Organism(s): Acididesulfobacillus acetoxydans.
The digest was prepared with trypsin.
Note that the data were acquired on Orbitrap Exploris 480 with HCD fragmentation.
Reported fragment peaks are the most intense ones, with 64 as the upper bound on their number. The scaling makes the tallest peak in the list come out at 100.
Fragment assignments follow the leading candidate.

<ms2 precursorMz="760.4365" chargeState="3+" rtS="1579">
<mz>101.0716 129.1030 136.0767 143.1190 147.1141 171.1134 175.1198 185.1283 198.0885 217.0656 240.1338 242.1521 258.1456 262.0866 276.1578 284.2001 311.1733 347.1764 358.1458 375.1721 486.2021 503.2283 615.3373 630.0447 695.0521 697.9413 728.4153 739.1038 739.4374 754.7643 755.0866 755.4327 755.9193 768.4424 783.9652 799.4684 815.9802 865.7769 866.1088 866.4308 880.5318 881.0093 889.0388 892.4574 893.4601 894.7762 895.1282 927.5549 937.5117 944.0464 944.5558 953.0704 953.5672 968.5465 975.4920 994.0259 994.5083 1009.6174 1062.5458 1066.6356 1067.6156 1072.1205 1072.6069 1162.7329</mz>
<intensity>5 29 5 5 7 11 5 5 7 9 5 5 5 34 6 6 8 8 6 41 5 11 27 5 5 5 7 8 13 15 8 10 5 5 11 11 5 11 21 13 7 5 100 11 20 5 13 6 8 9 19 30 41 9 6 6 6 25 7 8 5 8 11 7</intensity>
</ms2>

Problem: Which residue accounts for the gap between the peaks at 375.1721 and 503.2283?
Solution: A gap of 128.0562 fits glutamine (Q), residue mass 128.0586.

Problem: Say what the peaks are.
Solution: 147.1141 (y1 +K); 276.1578 (y2 +E); 615.3373 (y5 +PLE); 728.4153 (y6 +L); 799.4684 (y7 +A); 927.5549 (y8 +K); 697.9413 (y12²⁺); 783.9652 (y14²⁺ +GD); 889.0388 (y16²⁺ +PL); 953.0704 (y17²⁺ +Q); 1009.6174 (y18²⁺ +I); 1066.6356 (y19²⁺ +N); 262.0866 (b2 +M[+15.9949]N); 375.1721 (b3 +I); 503.2283 (b4 +Q); 129.1030 (y1-H2O); 258.1456 (y2-H2O); 880.5318 (y16-NH3²⁺); 944.5558 (y17-NH3²⁺); 198.0885 (b2-CH4SO); 311.1733 (b3-CH4SO); 358.1458 (b3-NH3); 486.2021 (b4-NH3); 347.1764 (a3); 739.1038 (prec-CH4SO³⁺); 754.7643 (prec-NH3³⁺); 143.1190 (int LG-CO); 171.1134 (int LG); 185.1283 (int AL); 242.1521 (int IQ); 101.0716 (imm Q); 739.4374 (prec-CH4SO³⁺ iso1); 953.5672 (y17²⁺ iso1)

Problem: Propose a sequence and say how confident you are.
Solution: M[+15.9949]NIQPLGDRVVIKALPLEEK
Conf.: secure
Lower-ranked matches: none close

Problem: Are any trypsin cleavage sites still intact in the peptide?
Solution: Missed cleavages: 2; C-terminal to R9 and K13.

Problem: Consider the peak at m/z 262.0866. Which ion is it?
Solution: The ion observed at m/z 262.0866 is b2. It represents the first 2 residues (MN), charge 1+.

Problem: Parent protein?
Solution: Co-chaperonin GroES (groES, A0A8S0XB40), residues 1 to 20.